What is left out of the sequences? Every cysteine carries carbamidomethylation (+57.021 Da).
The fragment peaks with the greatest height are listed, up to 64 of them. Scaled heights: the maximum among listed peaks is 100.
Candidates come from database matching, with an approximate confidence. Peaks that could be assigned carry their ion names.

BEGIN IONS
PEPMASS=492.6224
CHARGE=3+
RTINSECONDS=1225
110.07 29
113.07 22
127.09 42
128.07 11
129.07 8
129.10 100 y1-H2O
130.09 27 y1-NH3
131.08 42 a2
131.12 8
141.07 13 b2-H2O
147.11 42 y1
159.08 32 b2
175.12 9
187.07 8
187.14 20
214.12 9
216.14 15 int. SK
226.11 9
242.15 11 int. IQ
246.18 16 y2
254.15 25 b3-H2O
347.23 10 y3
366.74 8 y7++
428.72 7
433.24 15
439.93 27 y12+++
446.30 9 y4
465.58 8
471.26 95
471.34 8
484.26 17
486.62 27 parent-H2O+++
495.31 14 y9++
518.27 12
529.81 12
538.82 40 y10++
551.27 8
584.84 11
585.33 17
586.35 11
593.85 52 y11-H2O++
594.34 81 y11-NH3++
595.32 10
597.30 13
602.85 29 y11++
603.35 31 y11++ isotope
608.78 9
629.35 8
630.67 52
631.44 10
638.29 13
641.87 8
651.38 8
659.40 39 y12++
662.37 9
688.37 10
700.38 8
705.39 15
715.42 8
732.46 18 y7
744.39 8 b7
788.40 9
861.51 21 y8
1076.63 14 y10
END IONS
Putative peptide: GTIQSKETGKVTVK
Confidence in the match: 99%
PTMs: none
Mass error: +6.7 ppm
Intensity explained: 56%
Cleavages seen: 10 of 13
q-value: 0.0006
From protein: Myosin-4-like (LOC110075059, A0ABM5FM93)
Precursor neutral mass: 1474.845 Da

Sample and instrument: The study's record names Anolis carolinensis and Pogona vitticeps. The sample: material: back skin. Digestion: trypsin. Instrument: Orbitrap Exploris 480, HCD.